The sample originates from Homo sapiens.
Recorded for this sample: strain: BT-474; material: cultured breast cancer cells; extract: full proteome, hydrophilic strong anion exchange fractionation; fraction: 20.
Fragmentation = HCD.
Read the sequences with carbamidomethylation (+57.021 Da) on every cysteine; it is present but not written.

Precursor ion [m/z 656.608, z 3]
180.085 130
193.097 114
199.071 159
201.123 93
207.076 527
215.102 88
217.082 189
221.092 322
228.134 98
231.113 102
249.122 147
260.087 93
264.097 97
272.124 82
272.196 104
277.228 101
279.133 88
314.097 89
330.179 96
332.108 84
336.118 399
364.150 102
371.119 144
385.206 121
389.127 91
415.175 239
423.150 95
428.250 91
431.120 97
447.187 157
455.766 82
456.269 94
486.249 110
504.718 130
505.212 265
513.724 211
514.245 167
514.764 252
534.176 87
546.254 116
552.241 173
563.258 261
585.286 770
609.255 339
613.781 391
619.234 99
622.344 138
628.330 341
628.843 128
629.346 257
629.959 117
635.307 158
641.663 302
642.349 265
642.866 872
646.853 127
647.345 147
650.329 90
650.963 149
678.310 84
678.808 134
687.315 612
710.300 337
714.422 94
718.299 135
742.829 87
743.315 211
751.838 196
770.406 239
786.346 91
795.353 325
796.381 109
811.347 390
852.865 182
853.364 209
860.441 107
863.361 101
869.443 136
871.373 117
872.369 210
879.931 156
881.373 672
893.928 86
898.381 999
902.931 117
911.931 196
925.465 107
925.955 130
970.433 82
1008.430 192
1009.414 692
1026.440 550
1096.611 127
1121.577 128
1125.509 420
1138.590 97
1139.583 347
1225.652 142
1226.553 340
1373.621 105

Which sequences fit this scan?
[Carbamyl]-YGDSEFTVQSTTGHCVH (confidence 0.99)

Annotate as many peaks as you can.
199.071 SE-H2O internal; 201.123 TV internal; 207.076 b1; 217.082 SE internal; 228.134 VQ internal; 231.113 FT-H2O internal; 249.122 FT internal; 260.087 GDS internal; 264.097 b2; 314.097 DSE-H2O internal; 332.108 DSE internal; 364.150 SEF internal; 389.127 GDSE internal; 415.175 y3; 504.718 y9-H2O 2+; 505.212 y9-NH3 2+; 513.724 y9 2+; 563.258 y10 2+; 609.255 y5; 613.781 y11 2+; 678.310 y12-H2O 2+; 678.808 y12-NH3 2+; 687.315 y12 2+; 710.300 y6; 742.829 y13-H2O 2+; 751.838 y13 2+; 786.346 y14-H2O 2+; 795.353 y14 2+; 811.347 y7; 852.865 y15 2+; 853.364 y15 2+ isotope; 872.369 y16-H2O 2+; 881.373 y16 2+; 898.381 y8; 1008.430 y9-H2O; 1009.414 y9-NH3; 1026.440 y9; 1125.509 y10; 1226.553 y11; 1373.621 y12

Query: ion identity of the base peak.
m/z 898.381 = y8; the last 8 residues (STTGHCVH), charge 1+.